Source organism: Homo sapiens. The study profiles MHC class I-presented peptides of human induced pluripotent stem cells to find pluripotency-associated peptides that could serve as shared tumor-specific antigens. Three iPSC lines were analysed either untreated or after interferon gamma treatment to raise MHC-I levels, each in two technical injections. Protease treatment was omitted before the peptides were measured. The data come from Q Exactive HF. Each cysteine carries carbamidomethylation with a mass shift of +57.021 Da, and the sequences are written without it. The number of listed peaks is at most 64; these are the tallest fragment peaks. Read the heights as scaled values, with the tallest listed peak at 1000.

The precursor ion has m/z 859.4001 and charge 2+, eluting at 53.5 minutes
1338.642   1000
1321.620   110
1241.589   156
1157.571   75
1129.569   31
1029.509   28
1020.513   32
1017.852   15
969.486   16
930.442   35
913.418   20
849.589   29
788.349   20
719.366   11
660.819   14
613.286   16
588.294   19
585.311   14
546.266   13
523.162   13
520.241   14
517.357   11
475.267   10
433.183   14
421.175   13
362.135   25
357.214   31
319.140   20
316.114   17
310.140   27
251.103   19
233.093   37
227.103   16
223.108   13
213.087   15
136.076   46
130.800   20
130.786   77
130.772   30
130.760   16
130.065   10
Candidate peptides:
1. YSEPPDVQQQLNHY [0.90]
Molecular formula: C76H108N20O26; Error: +6.6 ppm; Share of listed intensity explained: 76%; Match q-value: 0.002; Protein match: Zinc finger protein 462 (ZNF462, Q96JM2); Observed mass: 1716.786 Da; Residues the ladder does not order: Y1-S2, P5-D6, H13-Y14
Matched peaks:
imm(Y)	136.08
internal PD	213.09
a2	223.11
internal EP	227.10
b2-H2O	233.09
b2	251.10
internal PPD	310.14
y2	319.14
b3-H2O	362.14
y3	433.18
y4	546.27
y11-H2O²⁺	660.82
b7	788.35
y7-NH3	913.42
y7	930.44
y8	1029.51
y10	1241.59
y11-NH3	1321.62
y11	1338.64